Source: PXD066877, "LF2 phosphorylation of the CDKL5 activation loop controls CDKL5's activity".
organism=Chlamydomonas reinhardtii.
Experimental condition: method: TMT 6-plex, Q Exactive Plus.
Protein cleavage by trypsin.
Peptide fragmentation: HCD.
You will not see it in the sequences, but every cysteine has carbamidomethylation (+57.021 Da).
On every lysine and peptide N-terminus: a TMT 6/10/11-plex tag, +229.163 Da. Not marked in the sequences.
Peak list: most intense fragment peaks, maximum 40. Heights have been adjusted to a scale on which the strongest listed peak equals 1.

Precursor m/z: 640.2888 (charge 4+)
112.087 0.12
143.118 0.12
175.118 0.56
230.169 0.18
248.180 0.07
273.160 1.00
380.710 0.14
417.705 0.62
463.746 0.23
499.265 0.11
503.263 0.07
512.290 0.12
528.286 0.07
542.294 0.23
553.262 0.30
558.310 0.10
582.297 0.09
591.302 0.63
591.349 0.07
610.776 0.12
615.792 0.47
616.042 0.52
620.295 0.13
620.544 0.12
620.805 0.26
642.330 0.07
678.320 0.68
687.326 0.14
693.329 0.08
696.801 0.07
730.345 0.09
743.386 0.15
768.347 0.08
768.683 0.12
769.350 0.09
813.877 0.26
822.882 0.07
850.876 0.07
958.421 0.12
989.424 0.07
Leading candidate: GESTRPS[Phospho]AAGDDVGDSSDVRDR, fairly confident, 90%
Modifications: phosphorylation on S7 | Elemental formula: C94[13C]4H162N32[15N]O45P | Monoisotopic mass: 2557.1245 Da | Mass error: +0.6 ppm | Matched intensity: 74% | Bond coverage: 8 of 21 | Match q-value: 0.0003 | Precursor neutral mass: 2557.126 Da
Annotation:
m/z 112.09: Imm-R-NH3
m/z 175.12: y1
m/z 230.17: tag ion
m/z 273.16: y4^2
m/z 380.71: b5^2
m/z 417.71: y7^2
m/z 463.75: b7-H3PO4^2
m/z 499.27: b8-H3PO4^2
m/z 503.26: b3
m/z 528.29: y4-NH3
m/z 553.26: y10^2
m/z 610.78: y11^2
m/z 615.79: prec-H3PO4^4
m/z 616.04: prec-H3PO4^4+i
m/z 620.81: b11-H3PO4^2
m/z 642.33: y5-H2O
m/z 678.32: b12-H3PO4^2
m/z 696.80: y13^2
m/z 730.35: y6-NH3
m/z 743.39: b5-NH3
m/z 813.88: b15-H3PO4^2
m/z 850.88: y17-H3PO4^2
m/z 958.42: b18-H3PO4^2
m/z 989.42: y9-NH3